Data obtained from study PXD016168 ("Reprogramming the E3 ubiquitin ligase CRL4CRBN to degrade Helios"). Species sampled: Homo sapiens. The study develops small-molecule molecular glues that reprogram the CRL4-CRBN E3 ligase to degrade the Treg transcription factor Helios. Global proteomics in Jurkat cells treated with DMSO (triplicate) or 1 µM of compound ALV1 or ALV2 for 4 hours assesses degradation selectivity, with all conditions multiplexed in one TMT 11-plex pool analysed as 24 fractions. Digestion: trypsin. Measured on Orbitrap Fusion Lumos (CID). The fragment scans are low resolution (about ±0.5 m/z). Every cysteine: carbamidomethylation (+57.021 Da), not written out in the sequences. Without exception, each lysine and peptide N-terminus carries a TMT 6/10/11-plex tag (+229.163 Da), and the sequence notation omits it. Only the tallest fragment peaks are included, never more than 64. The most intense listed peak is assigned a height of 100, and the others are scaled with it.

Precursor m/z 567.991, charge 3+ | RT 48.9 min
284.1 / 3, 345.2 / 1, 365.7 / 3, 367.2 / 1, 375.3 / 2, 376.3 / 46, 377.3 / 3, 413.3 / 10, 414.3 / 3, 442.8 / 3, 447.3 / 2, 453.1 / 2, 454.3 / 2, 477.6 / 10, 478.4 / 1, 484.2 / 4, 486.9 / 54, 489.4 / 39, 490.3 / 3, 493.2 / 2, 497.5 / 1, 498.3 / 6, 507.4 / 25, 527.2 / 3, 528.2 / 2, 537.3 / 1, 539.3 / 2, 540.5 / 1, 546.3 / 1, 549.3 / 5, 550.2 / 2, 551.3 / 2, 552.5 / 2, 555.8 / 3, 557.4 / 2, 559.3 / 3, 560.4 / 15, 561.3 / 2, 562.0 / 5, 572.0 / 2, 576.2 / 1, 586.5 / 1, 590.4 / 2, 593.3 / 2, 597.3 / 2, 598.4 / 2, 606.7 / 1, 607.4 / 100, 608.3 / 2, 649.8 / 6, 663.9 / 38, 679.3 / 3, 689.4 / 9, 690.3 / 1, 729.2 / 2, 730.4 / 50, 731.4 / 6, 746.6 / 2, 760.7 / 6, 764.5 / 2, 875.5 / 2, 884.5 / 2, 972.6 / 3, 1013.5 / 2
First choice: HSIYPGEEAIK, probability 99%
Modified residues: only the fixed ones; Calculated monoisotopic mass: 1700.9503 Da; Intensity explained: 81%; Bond coverage: 9 of 10; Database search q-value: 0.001; Species: Homo sapiens; Residues whose order the peaks leave open: H1-S2
Peak identities: 284.1: b3++; 365.7: b4++; 376.3: y1; 377.3: y1 13C; 442.8: b6++; 454.3: b2; 486.9: y7++; 489.4: y2; 490.3: y2 13C; 498.3: b7-H2O++; 507.4: b7++; 539.3: a3; 549.3: b3-H2O; 560.4: y3; 561.3: y3 13C; 572.0: b8++; 607.4: b9++; 663.9: b10++; 689.4: y4; 690.3: y4 13C; 730.4: b4; 731.4: b4 13C; 875.5: y6; 884.5: b6; 972.6: y7; 1013.5: b7